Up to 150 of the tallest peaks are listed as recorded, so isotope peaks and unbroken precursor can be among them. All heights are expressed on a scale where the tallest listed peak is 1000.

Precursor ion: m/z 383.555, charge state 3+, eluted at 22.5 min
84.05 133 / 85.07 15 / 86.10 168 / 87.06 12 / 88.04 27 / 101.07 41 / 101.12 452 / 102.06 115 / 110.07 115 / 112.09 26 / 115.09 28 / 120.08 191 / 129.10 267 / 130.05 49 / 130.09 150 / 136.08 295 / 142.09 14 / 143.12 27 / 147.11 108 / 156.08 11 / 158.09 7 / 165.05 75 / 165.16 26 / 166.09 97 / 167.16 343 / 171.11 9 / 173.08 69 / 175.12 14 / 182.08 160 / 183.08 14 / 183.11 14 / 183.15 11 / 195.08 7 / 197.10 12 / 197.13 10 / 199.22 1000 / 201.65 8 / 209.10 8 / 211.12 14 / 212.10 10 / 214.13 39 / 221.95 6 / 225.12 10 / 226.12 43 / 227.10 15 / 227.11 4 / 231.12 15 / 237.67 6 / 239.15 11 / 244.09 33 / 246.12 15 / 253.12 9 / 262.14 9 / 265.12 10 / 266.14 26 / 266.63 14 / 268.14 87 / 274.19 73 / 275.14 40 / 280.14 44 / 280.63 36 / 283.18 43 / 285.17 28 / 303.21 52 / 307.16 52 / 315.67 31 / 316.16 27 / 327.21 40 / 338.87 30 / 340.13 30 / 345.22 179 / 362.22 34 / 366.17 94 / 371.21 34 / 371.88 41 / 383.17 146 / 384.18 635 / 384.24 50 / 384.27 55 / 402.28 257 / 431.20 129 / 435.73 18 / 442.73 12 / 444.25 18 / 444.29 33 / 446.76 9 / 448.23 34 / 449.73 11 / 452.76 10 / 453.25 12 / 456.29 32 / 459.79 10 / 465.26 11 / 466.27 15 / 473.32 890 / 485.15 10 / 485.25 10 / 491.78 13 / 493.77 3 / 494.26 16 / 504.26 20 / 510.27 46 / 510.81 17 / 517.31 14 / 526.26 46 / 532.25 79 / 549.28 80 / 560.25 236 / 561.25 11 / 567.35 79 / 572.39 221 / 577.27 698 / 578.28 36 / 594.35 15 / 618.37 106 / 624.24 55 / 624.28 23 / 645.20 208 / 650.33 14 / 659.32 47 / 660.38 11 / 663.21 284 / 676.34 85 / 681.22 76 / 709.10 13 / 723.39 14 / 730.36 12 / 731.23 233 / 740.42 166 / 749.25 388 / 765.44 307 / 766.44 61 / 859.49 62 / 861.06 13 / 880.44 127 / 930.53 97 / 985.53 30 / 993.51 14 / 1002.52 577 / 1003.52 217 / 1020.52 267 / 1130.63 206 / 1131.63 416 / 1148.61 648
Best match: QRYEVAVRK
Chance of being right: 99%
PTMs: none
Calculated monoisotopic mass: 1147.6462 Da
Matched intensity: 30%
Backbone bonds with an ion: 8 of 8
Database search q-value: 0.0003
From protein: Peroxisomal acyl-coenzyme A oxidase 1 (ACOX1, Q15067)
Position in protein: 58-66
Protein's organism: Homo sapiens
Order not shown by the fragments: none
Assignments:
y1+: 147.11
y2+: 303.21
y3+: 402.28
y3++: 201.65
y4+: 473.32
y5+: 572.39
y8++: 510.81
b2+: 285.17
b3+: 448.23
b4+: 577.27
b5+: 676.34
y1-H2O+: 129.10
y1-NH3+: 130.09
y3-H2O+: 384.27
y4-NH3+: 456.29
b2-NH3+: 268.14
b3-NH3+: 431.20
b4-NH3+: 560.25
b4-H2O++: 280.14
b4-NH3++: 280.63
b5-NH3+: 659.32
b8-NH3+: 985.53
a1+: 101.07
a4+: 549.28
internal-AVR: 327.21
imm E-H2O: 84.05
imm E: 102.06
imm R-NH3: 112.09
imm Y: 136.08
b4-NH3+ M+1: 561.25
b4+ M+1: 578.28

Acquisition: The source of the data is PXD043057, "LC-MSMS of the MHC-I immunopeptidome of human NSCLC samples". Organism of origin: Homo sapiens. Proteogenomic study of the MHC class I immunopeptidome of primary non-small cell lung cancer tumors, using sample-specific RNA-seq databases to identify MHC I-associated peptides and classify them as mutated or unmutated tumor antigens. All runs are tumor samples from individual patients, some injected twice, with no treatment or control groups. Sample conditions: material: lung tumor tissue; clinical group: non-small cell lung carcinoma; extract: MHC class I immunoprecipitation (W6/32), eluted peptides. Digestion protocol: none (no protease). Measured on orbitrap.